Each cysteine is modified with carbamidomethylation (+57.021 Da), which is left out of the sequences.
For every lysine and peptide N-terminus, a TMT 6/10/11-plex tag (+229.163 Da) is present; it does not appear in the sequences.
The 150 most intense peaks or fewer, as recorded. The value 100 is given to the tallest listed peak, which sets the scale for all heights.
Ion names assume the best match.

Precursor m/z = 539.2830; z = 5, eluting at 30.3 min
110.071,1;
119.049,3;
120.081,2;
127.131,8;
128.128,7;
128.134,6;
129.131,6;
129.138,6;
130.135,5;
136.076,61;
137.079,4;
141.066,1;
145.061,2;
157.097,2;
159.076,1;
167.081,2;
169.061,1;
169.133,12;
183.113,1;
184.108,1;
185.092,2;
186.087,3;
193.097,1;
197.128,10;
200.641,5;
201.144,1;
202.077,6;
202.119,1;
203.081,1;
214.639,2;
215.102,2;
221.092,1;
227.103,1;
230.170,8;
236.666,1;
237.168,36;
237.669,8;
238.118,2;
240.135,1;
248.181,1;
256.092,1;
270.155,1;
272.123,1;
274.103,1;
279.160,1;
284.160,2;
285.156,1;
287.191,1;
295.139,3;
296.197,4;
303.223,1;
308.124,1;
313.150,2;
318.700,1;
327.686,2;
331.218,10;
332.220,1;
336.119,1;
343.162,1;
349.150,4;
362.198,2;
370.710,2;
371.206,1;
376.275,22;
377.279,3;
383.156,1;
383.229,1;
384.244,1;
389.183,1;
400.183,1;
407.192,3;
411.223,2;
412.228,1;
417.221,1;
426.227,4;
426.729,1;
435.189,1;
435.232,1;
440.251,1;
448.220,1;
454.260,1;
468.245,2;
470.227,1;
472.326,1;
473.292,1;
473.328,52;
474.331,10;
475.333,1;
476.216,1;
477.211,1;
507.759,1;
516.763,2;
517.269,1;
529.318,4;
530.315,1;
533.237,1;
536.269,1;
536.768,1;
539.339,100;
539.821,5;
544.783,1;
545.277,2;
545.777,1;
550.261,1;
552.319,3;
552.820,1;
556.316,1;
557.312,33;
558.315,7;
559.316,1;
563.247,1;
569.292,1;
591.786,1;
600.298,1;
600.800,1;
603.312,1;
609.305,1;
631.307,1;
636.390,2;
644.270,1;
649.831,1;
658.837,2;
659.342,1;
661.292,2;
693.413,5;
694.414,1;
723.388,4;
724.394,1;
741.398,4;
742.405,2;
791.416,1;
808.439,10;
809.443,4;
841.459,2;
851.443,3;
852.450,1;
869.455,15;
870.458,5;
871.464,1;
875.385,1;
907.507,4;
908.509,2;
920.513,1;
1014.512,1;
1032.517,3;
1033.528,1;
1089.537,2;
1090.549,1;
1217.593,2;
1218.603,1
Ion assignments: 376.28 y1; 473.33 y2; 237.17 y2(2+); 636.39 y3; 318.70 y3(2+); 693.41 y4; 808.44 y5; 907.51 y6; 454.26 y6(2+); 552.32 y8(2+); 331.22 b1; 557.31 b3; 741.40 b5; 869.46 b6; 1032.52 b7; 1089.54 b8; 1217.59 b9; 791.42 y5-17; 723.39 b5-18; 851.44 b6-18; 1014.51 b7-18; 303.22 a1; 529.32 a3; 841.46 a6; 141.07 internal AS-18; 157.10 internal PS-28; 159.08 internal AS; 167.08 internal PS-18; 169.13 internal PV-28; 185.09 internal PS; 186.09 internal GQ; 193.10 internal YG-28; 197.13 internal PV; 215.10 internal VD; 221.09 internal YG; 227.10 internal PE; 256.09 internal DAS-18; 272.12 internal VN[Deamidated]G; 274.10 internal DAS; 284.16 internal SPV; 285.16 internal GQV; 295.14 internal PSQ-18; 296.20 internal PVV; 313.15 internal PSQ; 336.12 internal N[Deamidated]GY; 343.16 internal QVD; 349.15 internal QYG; 383.23 internal SPVV; 400.18 internal GQVD; 411.22 internal PVVN[Deamidated]; 435.19 internal VN[Deamidated]GY; 448.22 internal YGQV; 468.25 internal PVVN[Deamidated]G; 476.22 internal PSQY; 477.21 internal QYGQ; 533.24 internal PSQYG; 631.31 internal PVVN[Deamidated]GY; 661.29 internal PSQYGQ; 136.08 immonium Y; 230.17 tag ion; 127.13 tag reporter; 128.13 tag reporter; 128.13 tag reporter; 129.13 tag reporter; 129.14 tag reporter; 130.14 tag reporter; 137.08 immonium Y M+1; 237.67 y2(2+) M+1; 332.22 b1 M+1; 377.28 y1 M+1; 412.23 internal PVVN[Deamidated] M+1; 474.33 y2 M+1; 475.33 y2 M+2; 552.82 y8(2+) M+1; 558.32 b3 M+1; 559.32 b3 M+2; 694.41 y4 M+1; 724.39 b5-18 M+1; 742.41 b5 M+1; 809.44 y5 M+1; 852.45 b6-18 M+1; 870.46 b6 M+1; 871.46 b6 M+2; 908.51 y6 M+1; 1033.53 b7 M+1; 1090.55 b8 M+1; 1218.60 b9 M+1
Possible sequences:
  TPEPSQYGQVDASPVVN[Deamidated]GYPK, probability 99%
Modifications: deamidation on N17
Formula: C115[13C]8H188N26[15N]2O39
Intensity explained: 71%
Order not shown by the fragments: P2-E3, P4-S5, V10-S13, P14-V15

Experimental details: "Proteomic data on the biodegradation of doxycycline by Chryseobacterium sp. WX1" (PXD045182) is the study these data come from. Organism of origin: Chryseobacterium sp. P567. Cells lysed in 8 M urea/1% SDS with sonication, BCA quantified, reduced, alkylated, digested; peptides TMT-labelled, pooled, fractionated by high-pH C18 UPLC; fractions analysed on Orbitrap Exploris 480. Sample details: strain: WX1; material: cells; time: 24 h; medium: doxycycline degradation medium. Proteins were proteolysed with trypsin. Data were collected with HCD fragmentation on Orbitrap Exploris 480.